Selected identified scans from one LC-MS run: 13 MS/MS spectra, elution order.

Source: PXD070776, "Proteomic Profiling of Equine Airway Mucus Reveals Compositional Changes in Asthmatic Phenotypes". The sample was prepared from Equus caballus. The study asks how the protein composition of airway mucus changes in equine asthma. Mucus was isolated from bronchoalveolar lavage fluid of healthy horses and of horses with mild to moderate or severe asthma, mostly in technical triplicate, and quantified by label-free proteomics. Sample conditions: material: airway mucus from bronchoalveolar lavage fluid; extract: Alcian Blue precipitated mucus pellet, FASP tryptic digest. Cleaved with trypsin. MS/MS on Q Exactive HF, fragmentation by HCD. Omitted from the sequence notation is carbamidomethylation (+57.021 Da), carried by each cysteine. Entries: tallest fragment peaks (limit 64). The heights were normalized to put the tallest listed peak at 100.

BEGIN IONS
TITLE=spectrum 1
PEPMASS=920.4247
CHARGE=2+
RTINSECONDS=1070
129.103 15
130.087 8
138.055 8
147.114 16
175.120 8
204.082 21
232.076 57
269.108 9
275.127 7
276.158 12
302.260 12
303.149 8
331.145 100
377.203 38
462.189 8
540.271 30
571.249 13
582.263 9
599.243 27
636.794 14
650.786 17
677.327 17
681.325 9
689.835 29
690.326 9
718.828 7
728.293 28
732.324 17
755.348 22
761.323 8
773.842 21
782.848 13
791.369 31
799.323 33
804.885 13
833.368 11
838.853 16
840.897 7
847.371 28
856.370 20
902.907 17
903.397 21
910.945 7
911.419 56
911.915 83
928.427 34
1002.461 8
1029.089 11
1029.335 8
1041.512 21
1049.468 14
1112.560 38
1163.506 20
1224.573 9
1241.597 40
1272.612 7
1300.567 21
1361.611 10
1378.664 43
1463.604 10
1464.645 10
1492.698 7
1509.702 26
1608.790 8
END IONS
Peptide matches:
#1 CAVMHEALHNHYTEK 99%
Bond coverage: 13 of 14
Measured neutral mass: 1838.835 Da
Peaks accounted for: 129.103 is y1-H2O | 130.087 is y1-NH3 | 147.114 is y1 | 204.082 is a2 | 232.076 is b2 | 269.108 is int(MH) | 276.158 is y2 | 303.149 is a3 | 331.145 is b3 | 377.203 is y3 | 462.189 is b4 | 540.271 is y4 | 571.249 is a5 | 582.263 is b10 2+ | 599.243 is b5 | 650.786 is b11 2+ | 677.327 is y5 | 681.325 is y11-NH3 2+ | 689.835 is y11 2+ | 728.293 is b6 | 732.324 is b12 2+ | 755.348 is y12 2+ | 773.842 is b13-H2O 2+ | 782.848 is b13 2+ | 791.369 is y6 | 799.323 is b7 | 804.885 is y13 2+ | 838.853 is b14-NH3 2+ | 847.371 is b14 2+ | 911.419 is p-H2O 2+ | 911.915 is p-NH3 2+ | 928.427 is y7 | 1041.512 is y8 | 1049.468 is b9 | 1112.560 is y9 | 1163.506 is b10 | 1224.573 is y10-NH3 | 1241.597 is y10 | 1300.567 is b11 | 1361.611 is y11-NH3 | 1378.664 is y11 | 1463.604 is b12 | 1492.698 is y12-NH3 | 1509.702 is y12 | 1608.790 is y13

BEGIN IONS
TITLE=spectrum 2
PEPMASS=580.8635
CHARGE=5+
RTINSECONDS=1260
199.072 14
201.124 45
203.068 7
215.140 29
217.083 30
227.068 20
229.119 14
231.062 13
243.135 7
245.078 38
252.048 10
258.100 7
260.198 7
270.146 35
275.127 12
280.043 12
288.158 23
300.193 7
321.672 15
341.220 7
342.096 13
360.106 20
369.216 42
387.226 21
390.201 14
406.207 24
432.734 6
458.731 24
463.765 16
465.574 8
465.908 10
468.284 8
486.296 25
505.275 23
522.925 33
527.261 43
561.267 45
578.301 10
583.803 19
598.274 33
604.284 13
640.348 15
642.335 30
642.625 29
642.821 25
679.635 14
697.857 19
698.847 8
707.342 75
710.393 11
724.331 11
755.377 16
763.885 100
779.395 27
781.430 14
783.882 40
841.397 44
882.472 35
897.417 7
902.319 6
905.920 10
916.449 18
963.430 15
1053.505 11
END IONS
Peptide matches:
#1 SVTVVEDDEDEDGDDLIHHHHVSGSR via the M+1 peak 99%
Bond coverage: 17 of 25
Measured neutral mass: 2899.281 Da (M+1 peak)
Peaks accounted for: 201.124 is int(VT) | 203.068 is int(DD-CO) | 217.083 is int(ED-CO) | 227.068 is int(ED-H2O) | 229.119 is int(VE) | 231.062 is int(DD) | 245.078 is int(ED) | 270.146 is b3-H2O | 275.127 is int(HH) | 288.158 is b3 | 300.193 is int(VTV) | 321.672 is y6 2+ | 342.096 is int(EDD-H2O) | 360.106 is int(EDD) | 369.216 is b4-H2O | 387.226 is b4 | 390.201 is y7 2+ | 406.207 is y4 | 458.731 is y8 2+ | 465.574 is y12 3+ | 465.908 is y12 3+ 13C | 468.284 is b5-H2O | 486.296 is b5 | 505.275 is y5 | 522.925 is y14 3+ | 527.261 is y9 2+ | 561.267 is y15 3+ | 583.803 is y10 2+ | 604.284 is y16 3+ | 640.348 is y11 2+ | 642.335 is y6 | 642.625 is y17 3+ | 697.857 is y12 2+ | 755.377 is y13 2+ | 779.395 is y7 | 783.882 is y14 2+ | 841.397 is y15 2+ | 897.417 is y16-NH3 2+ | 905.920 is y16 2+ | 916.449 is y8 | 963.430 is y17 2+ | 1053.505 is y9

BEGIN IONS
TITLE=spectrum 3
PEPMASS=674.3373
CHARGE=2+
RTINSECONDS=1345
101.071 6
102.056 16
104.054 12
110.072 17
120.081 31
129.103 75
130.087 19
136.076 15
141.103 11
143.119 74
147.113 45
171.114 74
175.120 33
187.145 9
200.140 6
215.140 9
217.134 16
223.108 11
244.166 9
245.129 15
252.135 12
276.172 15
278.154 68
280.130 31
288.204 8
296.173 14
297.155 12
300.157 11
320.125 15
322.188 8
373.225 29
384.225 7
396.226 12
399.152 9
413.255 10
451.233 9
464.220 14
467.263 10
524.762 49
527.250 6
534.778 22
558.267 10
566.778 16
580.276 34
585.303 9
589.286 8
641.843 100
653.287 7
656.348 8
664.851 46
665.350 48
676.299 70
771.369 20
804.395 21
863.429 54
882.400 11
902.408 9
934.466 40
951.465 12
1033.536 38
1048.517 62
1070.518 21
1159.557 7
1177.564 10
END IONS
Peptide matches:
#1 AVEPFKPDADMK 99%
Bond coverage: 8 of 11
Measured neutral mass: 1346.660 Da
Peaks accounted for: 102.056 is E immonium | 104.054 is M immonium | 120.081 is F immonium | 129.103 is y1-H2O | 130.087 is y1-NH3 | 143.119 is a2 | 147.113 is y1 | 171.114 is b2 | 217.134 is int(PF-CO) | 245.129 is int(PF) | 276.172 is int(FK) | 278.154 is y2 | 300.157 is b3 | 373.225 is int(PFK) | 399.152 is int(PDAD) | 464.220 is y4 | 524.762 is y9 2+ | 527.250 is b10-NH3 2+ | 580.276 is y10-H2O 2+ | 585.303 is int(PFKPD) | 589.286 is y10 2+ | 676.299 is y6 | 804.395 is y7 | 951.465 is y8 | 1048.517 is y9 | 1070.518 is b10 | 1159.557 is y10-H2O | 1177.564 is y10

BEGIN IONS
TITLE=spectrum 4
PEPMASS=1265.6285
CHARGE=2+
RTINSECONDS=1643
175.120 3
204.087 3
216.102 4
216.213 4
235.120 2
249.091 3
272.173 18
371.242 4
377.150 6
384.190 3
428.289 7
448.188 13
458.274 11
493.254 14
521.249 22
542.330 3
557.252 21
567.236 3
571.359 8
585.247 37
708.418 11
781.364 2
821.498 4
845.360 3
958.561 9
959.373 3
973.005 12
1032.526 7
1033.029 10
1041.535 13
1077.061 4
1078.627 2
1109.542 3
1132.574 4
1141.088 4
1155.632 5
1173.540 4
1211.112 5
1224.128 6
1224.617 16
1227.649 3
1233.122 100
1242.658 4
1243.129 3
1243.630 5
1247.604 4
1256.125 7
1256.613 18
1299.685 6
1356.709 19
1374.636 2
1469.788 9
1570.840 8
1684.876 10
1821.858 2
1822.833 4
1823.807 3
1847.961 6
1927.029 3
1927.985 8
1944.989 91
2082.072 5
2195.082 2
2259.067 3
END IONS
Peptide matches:
#1 TM(ox)QAHPYNTLGGSGNYLHLSVPR via the M+1 peak 99%
Bond coverage: 19 of 22
Measured neutral mass: 2529.242 Da (M+1 peak)
Peaks accounted for: 175.120 is y1 | 235.120 is int(HP) | 249.091 is b2 | 272.173 is y2 | 371.242 is y3 | 377.150 is b3 | 384.190 is b4-CH4SO | 448.188 is b4 | 458.274 is y4 | 521.249 is b5-CH4SO | 557.252 is a5 | 567.236 is b5-H2O | 571.359 is y5 | 585.247 is b5 | 708.418 is y6 | 781.364 is b7-CH4SO | 821.498 is y7 | 845.360 is b7 | 973.005 is y18 2+ | 1032.526 is y19-H2O 2+ | 1033.029 is y19-NH3 2+ | 1041.535 is y19 2+ | 1077.061 is y20 2+ | 1109.542 is b10-CH4SO | 1132.574 is y21-NH3 2+ | 1141.088 is y21 2+ | 1155.632 is y10 | 1173.540 is b10 | 1233.122 is p-CH4SO 2+ | 1242.658 is y11 | 1256.125 is p-H2O 2+ | 1256.613 is p-NH3 2+ | 1299.685 is y12 | 1356.709 is y13 | 1469.788 is y14 | 1570.840 is y15 | 1684.876 is y16 | 1847.961 is y17 | 1927.985 is y18-NH3 | 1944.989 is y18 | 2082.072 is y19

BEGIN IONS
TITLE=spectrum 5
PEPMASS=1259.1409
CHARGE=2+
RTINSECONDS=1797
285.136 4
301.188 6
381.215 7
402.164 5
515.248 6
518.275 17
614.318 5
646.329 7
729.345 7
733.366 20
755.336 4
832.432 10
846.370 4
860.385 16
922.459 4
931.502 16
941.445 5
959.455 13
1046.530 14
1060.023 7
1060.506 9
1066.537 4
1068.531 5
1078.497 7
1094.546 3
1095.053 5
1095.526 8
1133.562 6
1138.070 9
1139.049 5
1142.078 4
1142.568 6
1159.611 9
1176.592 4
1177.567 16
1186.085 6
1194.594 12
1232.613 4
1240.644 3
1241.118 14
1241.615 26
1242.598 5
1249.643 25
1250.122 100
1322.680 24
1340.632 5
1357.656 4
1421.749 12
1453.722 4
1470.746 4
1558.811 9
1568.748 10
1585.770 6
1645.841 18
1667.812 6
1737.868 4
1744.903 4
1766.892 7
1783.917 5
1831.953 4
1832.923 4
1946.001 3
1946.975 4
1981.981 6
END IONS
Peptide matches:
#1 QLSGGQNSVSHVYLDVVSQHFSK via the M+1 peak 99%
Bond coverage: 18 of 22
Measured neutral mass: 2516.267 Da (M+1 peak)
Peaks accounted for: 285.136 is int(HF) | 301.188 is a3 | 381.215 is y3 | 518.275 is y4 | 646.329 is y5 | 733.366 is y6 | 755.336 is b8-NH3 | 832.432 is y7 | 931.502 is y8 | 941.445 is b10-NH3 | 1046.530 is y9 | 1060.023 is b20-NH3 2+ | 1068.531 is b20 2+ | 1078.497 is b11-NH3 | 1094.546 is y20 2+ | 1095.053 is y20 2+ 13C | 1095.526 is b11 | 1133.562 is b21-NH3 2+ | 1138.070 is y21 2+ | 1142.078 is b21 2+ | 1159.611 is y10 | 1176.592 is b12-H2O | 1177.567 is b12-NH3 | 1186.085 is y22-NH3 2+ | 1194.594 is b12 | 1249.643 is p-H2O 2+ | 1250.122 is p-NH3 2+ | 1322.680 is y11 | 1340.632 is b13-NH3 | 1357.656 is b13 | 1421.749 is y12 | 1453.722 is b14-NH3 | 1470.746 is b14 | 1558.811 is y13 | 1568.748 is b15-NH3 | 1585.770 is b15 | 1645.841 is y14 | 1667.812 is b16-NH3 | 1744.903 is y15 | 1766.892 is b17-NH3 | 1783.917 is b17 | 1831.953 is y16 | 1946.001 is y17 | 1981.981 is b19-NH3

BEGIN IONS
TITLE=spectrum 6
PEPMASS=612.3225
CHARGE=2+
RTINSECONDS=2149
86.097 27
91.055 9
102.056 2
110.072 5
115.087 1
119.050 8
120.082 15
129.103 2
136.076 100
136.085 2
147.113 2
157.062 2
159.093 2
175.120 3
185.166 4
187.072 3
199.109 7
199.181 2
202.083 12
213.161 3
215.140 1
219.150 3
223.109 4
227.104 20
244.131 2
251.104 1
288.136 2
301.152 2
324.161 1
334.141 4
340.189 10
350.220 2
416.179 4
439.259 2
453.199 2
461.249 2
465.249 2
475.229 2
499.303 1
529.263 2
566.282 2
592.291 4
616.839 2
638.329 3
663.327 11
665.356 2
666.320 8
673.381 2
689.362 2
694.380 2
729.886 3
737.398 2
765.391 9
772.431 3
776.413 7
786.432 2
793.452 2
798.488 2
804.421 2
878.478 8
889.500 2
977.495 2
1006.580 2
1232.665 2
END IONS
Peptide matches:
#1 EGFLLAMTQGR via the M+1 peak 90%
Bond coverage: 7 of 10
Measured neutral mass: 1222.630 Da (M+1 peak)
Peaks accounted for: 86.097 is L/I immonium | 102.056 is a1 | 120.082 is F immonium | 175.120 is y1 | 187.072 is b2 | 288.136 is y5-NH3 2+ | 334.141 is b3 | 461.249 is y4 | 592.291 is y5 | 663.327 is y6 | 776.413 is y7 | 889.500 is y8

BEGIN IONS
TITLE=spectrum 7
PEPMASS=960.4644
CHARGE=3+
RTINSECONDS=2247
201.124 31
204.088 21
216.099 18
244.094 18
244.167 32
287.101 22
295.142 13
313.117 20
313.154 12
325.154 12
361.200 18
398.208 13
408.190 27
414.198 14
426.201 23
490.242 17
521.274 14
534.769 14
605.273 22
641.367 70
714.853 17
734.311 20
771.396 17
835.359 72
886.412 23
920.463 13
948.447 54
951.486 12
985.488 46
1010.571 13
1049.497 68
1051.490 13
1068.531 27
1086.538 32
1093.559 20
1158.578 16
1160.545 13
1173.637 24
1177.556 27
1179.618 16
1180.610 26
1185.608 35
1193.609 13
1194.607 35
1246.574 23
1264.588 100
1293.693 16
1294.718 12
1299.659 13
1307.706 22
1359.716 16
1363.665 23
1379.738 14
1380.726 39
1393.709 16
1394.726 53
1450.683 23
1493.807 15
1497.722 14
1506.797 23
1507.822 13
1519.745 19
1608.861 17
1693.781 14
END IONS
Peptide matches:
#1 KPDDTTLDVTVNESVSQTLTEDEWR via the M+1 peak 99%
Bond coverage: 17 of 24
Measured neutral mass: 2878.371 Da (M+1 peak)
Peaks accounted for: 201.124 is int(VT) | 216.099 is int(SQ) | 244.094 is int(NE) | 361.200 is y2 | 490.242 is y3 | 534.769 is b10-H2O 2+ | 605.273 is y4 | 714.853 is b13 2+ | 734.311 is y5 | 771.396 is b7 | 835.359 is y6 | 886.412 is b8 | 948.447 is y7 | 985.488 is b9 | 1049.497 is y8 | 1068.531 is b10-H2O | 1086.538 is b10 | 1160.545 is y9-NH3 | 1177.556 is y9 | 1185.608 is b11 | 1246.574 is y10-H2O | 1264.588 is y10 | 1299.659 is b12 | 1363.665 is y11 | 1450.683 is y12 | 1497.722 is b14-H2O | 1693.781 is y14

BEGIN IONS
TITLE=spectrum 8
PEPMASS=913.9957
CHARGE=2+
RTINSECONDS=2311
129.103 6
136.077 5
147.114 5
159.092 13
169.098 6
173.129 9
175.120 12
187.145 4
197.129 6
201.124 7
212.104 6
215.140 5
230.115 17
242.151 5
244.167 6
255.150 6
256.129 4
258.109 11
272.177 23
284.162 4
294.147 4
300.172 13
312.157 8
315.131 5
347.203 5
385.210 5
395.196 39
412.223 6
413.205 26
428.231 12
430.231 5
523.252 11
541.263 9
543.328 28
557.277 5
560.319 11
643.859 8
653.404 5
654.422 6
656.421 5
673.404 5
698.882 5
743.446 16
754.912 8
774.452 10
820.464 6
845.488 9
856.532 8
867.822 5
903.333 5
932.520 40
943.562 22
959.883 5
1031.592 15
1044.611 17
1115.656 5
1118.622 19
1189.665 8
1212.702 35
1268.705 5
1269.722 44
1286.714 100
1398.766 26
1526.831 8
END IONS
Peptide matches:
#1 WLQEGPATSLSLPVATR via the M+1 peak 99%
Bond coverage: 13 of 16
Measured neutral mass: 1825.977 Da (M+1 peak)
Peaks accounted for: 159.092 is W immonium | 175.120 is y1 | 272.177 is a2 | 300.172 is b2 | 315.131 is int(QEG) | 347.203 is y3 | 428.231 is b3 | 543.328 is y5 | 557.277 is b4 | 743.446 is y7 | 754.912 is y15-H2O 2+ | 820.464 is y16 2+ | 856.532 is y8 | 943.562 is y9 | 1044.611 is y10 | 1115.656 is y11 | 1212.702 is y12 | 1269.722 is y13 | 1398.766 is y14 | 1526.831 is y15

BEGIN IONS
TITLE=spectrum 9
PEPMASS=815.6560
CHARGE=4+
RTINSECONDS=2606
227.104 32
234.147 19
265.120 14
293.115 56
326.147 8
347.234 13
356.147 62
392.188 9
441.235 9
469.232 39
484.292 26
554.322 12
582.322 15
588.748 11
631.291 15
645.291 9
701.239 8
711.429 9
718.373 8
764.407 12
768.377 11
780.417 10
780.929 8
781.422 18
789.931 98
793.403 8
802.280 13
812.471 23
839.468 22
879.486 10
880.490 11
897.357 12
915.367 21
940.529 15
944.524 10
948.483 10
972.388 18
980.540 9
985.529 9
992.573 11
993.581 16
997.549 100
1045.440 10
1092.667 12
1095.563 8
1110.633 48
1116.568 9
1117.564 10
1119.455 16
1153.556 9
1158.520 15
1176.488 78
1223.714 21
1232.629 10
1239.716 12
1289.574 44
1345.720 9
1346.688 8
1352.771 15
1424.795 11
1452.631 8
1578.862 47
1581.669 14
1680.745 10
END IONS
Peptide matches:
#1 MGEDMHTIGFGIYEVPEELLGQTNIHLSK via the M+1 peak 99%
Bond coverage: 20 of 28
Measured neutral mass: 3258.595 Da (M+1 peak)
Peaks accounted for: 227.104 is int(PE) | 234.147 is y2 | 265.120 is int(YE-CO) | 293.115 is int(YE) | 347.234 is y3 | 356.147 is int(PEE) | 469.232 is int(PEEL) | 484.292 is y4 | 588.748 is b11 2+ | 645.291 is b12 2+ | 701.239 is b6 | 711.429 is y6 | 780.929 is y14-H2O 2+ | 781.422 is y14-NH3 2+ | 789.931 is y14 2+ | 802.280 is b7 | 812.471 is y7 | 839.468 is y15 2+ | 897.357 is b8-H2O | 915.367 is b8 | 940.529 is y8 | 972.388 is b9 | 980.540 is y9-NH3 | 985.529 is y17 2+ | 997.549 is y9 | 1110.633 is y10 | 1119.455 is b10 | 1176.488 is b11 | 1223.714 is y11 | 1289.574 is b12 | 1352.771 is y12 | 1452.631 is b13 | 1578.862 is y14 | 1581.669 is b14 | 1680.745 is b15

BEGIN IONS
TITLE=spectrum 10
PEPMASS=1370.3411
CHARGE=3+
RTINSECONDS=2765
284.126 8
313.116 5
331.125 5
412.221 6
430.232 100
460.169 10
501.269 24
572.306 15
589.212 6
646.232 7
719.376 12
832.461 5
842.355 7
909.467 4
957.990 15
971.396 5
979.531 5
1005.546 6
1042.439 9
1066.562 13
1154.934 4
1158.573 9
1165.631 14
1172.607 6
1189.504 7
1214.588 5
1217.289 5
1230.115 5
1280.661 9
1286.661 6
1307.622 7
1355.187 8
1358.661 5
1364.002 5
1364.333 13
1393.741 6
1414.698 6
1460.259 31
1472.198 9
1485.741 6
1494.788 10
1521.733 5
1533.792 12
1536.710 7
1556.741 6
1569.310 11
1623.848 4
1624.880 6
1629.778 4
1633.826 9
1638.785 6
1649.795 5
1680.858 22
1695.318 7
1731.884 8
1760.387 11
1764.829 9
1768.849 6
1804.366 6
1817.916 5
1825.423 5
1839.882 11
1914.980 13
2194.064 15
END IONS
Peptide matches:
#1 DSQEEGPVEAFPLHLDLTTNPHGETLDVSFLFAAPGEK via the M+1 peak 99%
Bond coverage: 27 of 37
Measured neutral mass: 4108.001 Da (M+1 peak)
Peaks accounted for: 284.126 is int(EGP) | 313.116 is b3-H2O | 331.125 is b3 | 412.221 is y4-H2O | 430.232 is y4 | 460.169 is b4 | 501.269 is y5 | 572.306 is y6 | 589.212 is b5 | 646.232 is b6 | 719.376 is y7 | 832.461 is y8 | 842.355 is b8 | 909.467 is y17 2+ | 957.990 is y18 2+ | 971.396 is b9 | 979.531 is y9 | 1042.439 is b10 | 1066.562 is y10 | 1165.631 is y11 | 1172.607 is y22 2+ | 1189.504 is b11 | 1214.588 is b22 2+ | 1230.115 is y23 2+ | 1280.661 is y12 | 1286.661 is y24 2+ | 1307.622 is b24 2+ | 1355.187 is y25 2+ | 1364.002 is p-H2O 3+ | 1364.333 is p-NH3 3+ | 1393.741 is y13 | 1414.698 is b26 2+ | 1460.259 is y27 2+ | 1472.198 is b27 2+ | 1494.788 is y14 | 1521.733 is b28 2+ | 1533.792 is y28 2+ | 1536.710 is b14 | 1556.741 is b29-NH3 2+ | 1569.310 is y29 2+ | 1623.848 is y15 | 1629.778 is b30-H2O 2+ | 1633.826 is y30 2+ | 1638.785 is b30 2+ | 1649.795 is b15 | 1680.858 is y16 | 1695.318 is b31 2+ | 1731.884 is y32 2+ | 1760.387 is y33 2+ | 1764.829 is b16 | 1768.849 is b32 2+ | 1804.366 is b33 2+ | 1817.916 is y17 | 1839.882 is b34 2+ | 1914.980 is y18 | 2194.064 is b20

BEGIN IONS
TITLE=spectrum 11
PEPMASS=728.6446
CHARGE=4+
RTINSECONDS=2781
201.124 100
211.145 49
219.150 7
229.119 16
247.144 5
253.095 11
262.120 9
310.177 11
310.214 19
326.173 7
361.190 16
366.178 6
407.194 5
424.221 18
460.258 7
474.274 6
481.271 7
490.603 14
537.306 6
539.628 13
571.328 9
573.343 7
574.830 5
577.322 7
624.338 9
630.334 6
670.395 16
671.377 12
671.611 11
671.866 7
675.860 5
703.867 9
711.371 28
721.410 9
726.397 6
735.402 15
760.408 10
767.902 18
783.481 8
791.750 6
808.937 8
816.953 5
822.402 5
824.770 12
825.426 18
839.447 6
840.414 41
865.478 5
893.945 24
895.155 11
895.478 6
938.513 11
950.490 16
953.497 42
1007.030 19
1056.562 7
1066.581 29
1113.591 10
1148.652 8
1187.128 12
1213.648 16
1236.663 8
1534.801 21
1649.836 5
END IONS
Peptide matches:
#1 DLPIVFNVLIHDPSHFLIESSINYK via the M+1 peak 99%
Bond coverage: 21 of 24
Measured neutral mass: 2910.549 Da (M+1 peak)
Peaks accounted for: 201.124 is a2 | 211.145 is int(LP) | 219.150 is int(VF-CO) | 229.119 is b2 | 247.144 is int(VF) | 253.095 is int(HD) | 262.120 is int(FN) | 310.177 is y2 | 310.214 is int(PIV) | 326.173 is b3 | 361.190 is int(VFN) | 366.178 is int(IHD) | 407.194 is y3-NH3 | 424.221 is y3 | 460.258 is int(VFNV) | 474.274 is int(IVFN) | 537.306 is y4 | 571.328 is int(PIVFN) | 624.338 is y5 | 670.395 is int(PIVFNV) | 675.860 is y11 2+ | 711.371 is y6 | 767.902 is y13 2+ | 791.750 is y20 3+ | 822.402 is y7-H2O | 824.770 is y21 3+ | 840.414 is y7 | 893.945 is y15 2+ | 950.490 is y16 2+ | 953.497 is y8 | 1007.030 is y17 2+ | 1056.562 is y18 2+ | 1066.581 is y9 | 1113.591 is y19 2+ | 1187.128 is y20 2+ | 1213.648 is y10 | 1236.663 is y21 2+ | 1534.801 is y13 | 1649.836 is y14

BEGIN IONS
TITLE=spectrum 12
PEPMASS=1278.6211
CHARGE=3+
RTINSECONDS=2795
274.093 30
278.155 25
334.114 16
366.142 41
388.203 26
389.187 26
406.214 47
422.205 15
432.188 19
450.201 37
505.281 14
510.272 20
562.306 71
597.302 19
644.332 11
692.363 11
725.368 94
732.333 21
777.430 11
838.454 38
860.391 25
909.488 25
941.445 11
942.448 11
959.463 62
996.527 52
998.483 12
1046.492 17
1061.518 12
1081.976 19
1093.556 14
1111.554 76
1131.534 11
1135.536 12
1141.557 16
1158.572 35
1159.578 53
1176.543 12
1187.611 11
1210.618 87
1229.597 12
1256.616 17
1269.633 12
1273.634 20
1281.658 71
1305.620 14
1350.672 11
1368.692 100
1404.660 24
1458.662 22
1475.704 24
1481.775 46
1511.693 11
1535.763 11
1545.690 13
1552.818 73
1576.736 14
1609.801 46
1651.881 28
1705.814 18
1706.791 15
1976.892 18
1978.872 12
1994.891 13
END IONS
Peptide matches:
#1 AGAYSPGQQVSLNMATESDSWVALSAVDSAIYGVQMK via the M+2 peak 99%
Bond coverage: 27 of 36
Measured neutral mass: 3832.841 Da (M+2 peak)
Peaks accounted for: 278.155 is y2 | 388.203 is y3-H2O | 389.187 is y3-NH3 | 406.214 is y3 | 422.205 is a5 | 432.188 is b5-H2O | 450.201 is b5 | 505.281 is y4 | 510.272 is int(PGQQV) | 562.306 is y5 | 597.302 is y11-NH3 2+ | 725.368 is y6 | 732.333 is b8 | 838.454 is y7 | 860.391 is b9 | 909.488 is y8 | 941.445 is b10-H2O | 942.448 is b10-NH3 | 959.463 is b10 | 996.527 is y9 | 1046.492 is b11 | 1093.556 is y10-H2O | 1111.554 is y10 | 1141.557 is b12-H2O | 1159.578 is b12 | 1210.618 is y11 | 1273.634 is b13 | 1281.658 is y12 | 1350.672 is y13-H2O | 1368.692 is y13 | 1404.660 is b14 | 1458.662 is b15-NH3 | 1475.704 is b15 | 1481.775 is y14 | 1552.818 is y15 | 1576.736 is b16 | 1651.881 is y16 | 1705.814 is b17 | 1976.892 is b20-H2O | 1994.891 is b20

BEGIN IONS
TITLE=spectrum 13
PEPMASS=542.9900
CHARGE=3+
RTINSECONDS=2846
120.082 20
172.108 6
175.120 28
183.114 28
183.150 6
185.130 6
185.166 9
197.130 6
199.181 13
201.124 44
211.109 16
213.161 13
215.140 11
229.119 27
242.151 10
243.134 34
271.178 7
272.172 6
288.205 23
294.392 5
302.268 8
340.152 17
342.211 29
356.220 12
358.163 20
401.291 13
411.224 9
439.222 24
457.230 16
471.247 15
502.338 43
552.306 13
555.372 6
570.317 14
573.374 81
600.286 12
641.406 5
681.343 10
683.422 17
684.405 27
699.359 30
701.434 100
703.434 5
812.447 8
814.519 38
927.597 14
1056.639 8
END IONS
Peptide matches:
#1 EVEVLEIIQATIIR via the M+1 peak 99%
Bond coverage: 12 of 13
Measured neutral mass: 1625.948 Da (M+1 peak)
Peaks accounted for: 175.120 is y1 | 185.166 is int(VL-CO) | 197.130 is int(TI-H2O) | 201.124 is a2 | 211.109 is b2-H2O | 213.161 is int(VL) | 215.140 is int(TI) | 229.119 is b2 | 242.151 is int(IQ) | 243.134 is int(LE) | 271.178 is y2-NH3 | 288.205 is y2 | 340.152 is b3-H2O | 342.211 is y6-H2O 2+ | 356.220 is int(LEI) | 358.163 is b3 | 401.291 is y3 | 439.222 is b4-H2O | 457.230 is b4 | 471.247 is int(EVLE) | 502.338 is y4 | 552.306 is b5-H2O | 570.317 is b5 | 573.374 is y5 | 681.343 is b6-H2O | 683.422 is y6-H2O | 684.405 is y6-NH3 | 699.359 is b6 | 701.434 is y6 | 812.447 is b7 | 814.519 is y7 | 927.597 is y8 | 1056.639 is y9